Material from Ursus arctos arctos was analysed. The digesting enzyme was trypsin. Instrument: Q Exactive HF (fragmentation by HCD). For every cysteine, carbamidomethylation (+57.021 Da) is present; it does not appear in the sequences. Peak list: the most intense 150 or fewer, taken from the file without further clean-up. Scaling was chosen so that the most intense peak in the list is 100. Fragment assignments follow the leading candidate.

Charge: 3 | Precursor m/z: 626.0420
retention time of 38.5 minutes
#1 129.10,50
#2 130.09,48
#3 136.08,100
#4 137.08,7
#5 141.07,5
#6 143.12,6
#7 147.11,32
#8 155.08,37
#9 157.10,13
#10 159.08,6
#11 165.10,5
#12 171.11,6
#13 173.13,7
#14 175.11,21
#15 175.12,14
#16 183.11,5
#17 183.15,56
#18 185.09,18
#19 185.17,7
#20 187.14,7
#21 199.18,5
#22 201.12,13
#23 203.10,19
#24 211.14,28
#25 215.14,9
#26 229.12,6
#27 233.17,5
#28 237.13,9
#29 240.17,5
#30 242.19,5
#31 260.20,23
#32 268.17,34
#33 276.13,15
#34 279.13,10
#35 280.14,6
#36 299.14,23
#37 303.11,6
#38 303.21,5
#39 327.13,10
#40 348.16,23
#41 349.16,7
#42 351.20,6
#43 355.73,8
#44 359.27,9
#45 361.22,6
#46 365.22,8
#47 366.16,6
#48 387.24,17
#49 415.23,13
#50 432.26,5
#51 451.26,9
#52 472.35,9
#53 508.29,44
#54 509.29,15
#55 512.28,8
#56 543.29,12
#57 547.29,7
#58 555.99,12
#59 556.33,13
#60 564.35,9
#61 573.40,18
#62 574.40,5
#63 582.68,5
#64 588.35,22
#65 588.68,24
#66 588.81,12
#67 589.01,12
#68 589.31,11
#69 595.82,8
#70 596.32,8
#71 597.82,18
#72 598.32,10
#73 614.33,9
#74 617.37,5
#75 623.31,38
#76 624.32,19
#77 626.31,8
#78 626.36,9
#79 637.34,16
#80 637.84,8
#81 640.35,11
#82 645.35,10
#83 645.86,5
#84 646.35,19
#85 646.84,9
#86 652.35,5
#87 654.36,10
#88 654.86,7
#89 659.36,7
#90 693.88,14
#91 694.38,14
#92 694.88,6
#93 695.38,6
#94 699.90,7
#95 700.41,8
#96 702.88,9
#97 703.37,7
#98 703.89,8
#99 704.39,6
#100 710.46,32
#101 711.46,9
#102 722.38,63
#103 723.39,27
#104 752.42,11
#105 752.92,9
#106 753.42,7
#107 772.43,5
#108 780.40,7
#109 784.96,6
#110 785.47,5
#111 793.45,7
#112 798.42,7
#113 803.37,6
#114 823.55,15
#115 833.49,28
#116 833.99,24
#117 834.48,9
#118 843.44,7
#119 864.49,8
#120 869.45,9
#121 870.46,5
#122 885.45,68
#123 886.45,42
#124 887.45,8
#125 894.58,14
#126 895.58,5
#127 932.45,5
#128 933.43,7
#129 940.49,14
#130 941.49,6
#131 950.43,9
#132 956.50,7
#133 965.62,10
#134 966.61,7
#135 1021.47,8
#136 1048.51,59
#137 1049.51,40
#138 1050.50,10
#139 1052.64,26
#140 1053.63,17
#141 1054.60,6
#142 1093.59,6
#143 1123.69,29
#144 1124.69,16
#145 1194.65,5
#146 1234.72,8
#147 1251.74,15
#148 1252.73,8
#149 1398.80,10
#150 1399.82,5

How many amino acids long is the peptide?
18 residues.

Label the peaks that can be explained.
147.11 -> y(1) +K, 260.20 -> y(2) +L, 359.27 -> y(3) +V, 472.35 -> y(4) +L, 573.40 -> y(5) +T, 710.46 -> y(6) +H, 355.73 -> y(6)++, 823.55 -> y(7) +L, 894.58 -> y(8) +A, 965.62 -> y(9) +A, 1052.64 -> y(10) +S, 1123.69 -> y(11) +A, 1251.74 -> y(12) +Q, 1398.80 -> y(13) +F, 699.90 -> y(13)++, 784.96 -> y(15)++ +GL, 833.49 -> y(16)++ +P, 555.99 -> y(16)+++, 211.14 -> b(2) +LP, 365.22 -> b(4) +PG, 702.88 -> b(14)++, 129.10 -> y(1)-H2O, 130.09 -> y(1)-NH3, 242.19 -> y(2)-H2O, 1234.72 -> y(12)-NH3, 617.37 -> y(12)-H2O++, 693.88 -> b(14)-H2O++, 183.15 -> a(2), 268.17 -> int. PGL, 415.23 -> int. PGLF, 451.26 -> int. HTLV, 512.28 -> int. PPGLF, 543.29 -> int. PGLFQ, 614.33 -> int. PGLFQA, 556.33 -> y(16)+++ iso1, 574.40 -> y(5) iso1, 694.38 -> b(14)-H2O++ iso1, 694.88 -> b(14)-H2O++ iso2, 695.38 -> b(14)-H2O++ iso3, 700.41 -> y(13)++ iso1, 711.46 -> y(6) iso1, 785.47 -> y(15)++ iso1, 833.99 -> y(16)++ iso1, 834.48 -> y(16)++ iso2, 895.58 -> y(8) iso1, 966.61 -> y(9) iso1, 1124.69 -> y(11) iso1

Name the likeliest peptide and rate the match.
1. LPPGLFQASAALHTLVLK: 99%
Probable second peptide in the scan: TTYYVDFSVR, charge 2, m/z 625.81; its peaks: 175.12 -> y(1), 203.10 -> b(2), 361.22 -> y(3), 366.16 -> b(3), 508.29 -> y(4), 623.31 -> y(5), 722.38 -> y(6), 885.45 -> y(7), 1048.51 -> y(8)